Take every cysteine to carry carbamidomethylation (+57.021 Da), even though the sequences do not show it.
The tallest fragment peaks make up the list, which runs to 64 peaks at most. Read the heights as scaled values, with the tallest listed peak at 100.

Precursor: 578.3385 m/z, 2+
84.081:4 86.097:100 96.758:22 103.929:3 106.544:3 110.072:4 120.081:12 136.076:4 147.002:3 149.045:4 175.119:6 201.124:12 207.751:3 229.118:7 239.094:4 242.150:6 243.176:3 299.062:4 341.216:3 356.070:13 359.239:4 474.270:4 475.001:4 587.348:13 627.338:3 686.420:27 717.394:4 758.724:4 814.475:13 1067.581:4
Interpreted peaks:
175.119  y1+
359.239  y3+
474.270  y4+
587.348  y5+
686.420  y6+
814.475  y7+
229.118  b2+
201.124  a2+
242.150  IQ internal
341.216  IQV internal
86.097  imm(L/I)
Putative IDs:
#1 IDIQVLDALR (99%)
Modifications: none | Theoretical neutral mass: 1154.6659 Da | Order not fixed by the main ion series: I1-D2, A8-L9

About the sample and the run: The biological material was derived from Trichoplax sp. H2. Experimental condition: material: whole animals. The digestion used trypsin. Instrument: Q Exactive; fragmentation: HCD.